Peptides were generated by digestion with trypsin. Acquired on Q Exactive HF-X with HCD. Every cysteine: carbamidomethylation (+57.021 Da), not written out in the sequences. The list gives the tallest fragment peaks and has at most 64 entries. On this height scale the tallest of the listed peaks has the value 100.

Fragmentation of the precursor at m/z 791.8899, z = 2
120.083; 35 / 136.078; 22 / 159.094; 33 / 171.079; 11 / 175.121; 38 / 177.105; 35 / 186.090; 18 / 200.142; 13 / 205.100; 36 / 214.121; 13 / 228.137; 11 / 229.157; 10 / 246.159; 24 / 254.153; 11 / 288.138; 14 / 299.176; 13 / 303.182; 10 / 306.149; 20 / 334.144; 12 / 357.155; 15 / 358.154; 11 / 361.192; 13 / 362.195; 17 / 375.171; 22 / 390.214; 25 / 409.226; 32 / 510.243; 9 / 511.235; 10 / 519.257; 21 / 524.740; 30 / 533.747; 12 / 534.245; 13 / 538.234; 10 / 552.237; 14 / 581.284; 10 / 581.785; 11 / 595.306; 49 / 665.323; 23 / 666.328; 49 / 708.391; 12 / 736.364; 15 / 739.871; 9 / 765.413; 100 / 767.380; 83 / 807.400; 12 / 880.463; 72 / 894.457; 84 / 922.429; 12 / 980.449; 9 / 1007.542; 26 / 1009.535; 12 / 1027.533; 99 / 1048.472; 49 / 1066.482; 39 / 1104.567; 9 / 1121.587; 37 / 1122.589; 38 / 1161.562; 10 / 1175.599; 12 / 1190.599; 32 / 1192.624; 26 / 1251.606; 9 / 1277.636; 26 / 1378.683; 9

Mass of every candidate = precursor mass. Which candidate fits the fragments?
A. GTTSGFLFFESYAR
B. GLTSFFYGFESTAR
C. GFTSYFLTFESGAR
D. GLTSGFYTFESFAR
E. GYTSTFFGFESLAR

C, namely GFTSYFLTFESGAR. Matched b and y ions: 3 for A, 3 for B, 14 for C, 2 for D and 2 for E.

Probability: 0.99
Fragment matches:
120.083  imm(F)
136.078  imm(Y)
175.121  y1
177.105  a2
205.100  b2
246.159  y2
288.138  b3-H2O
303.182  y3
306.149  b3
375.171  b4-H2O
390.214  y4
519.257  y5
538.234  b5-H2O
666.328  y6
767.380  y7
880.463  y8
1027.533  y9
1190.599  y10
1277.636  y11
1378.683  y12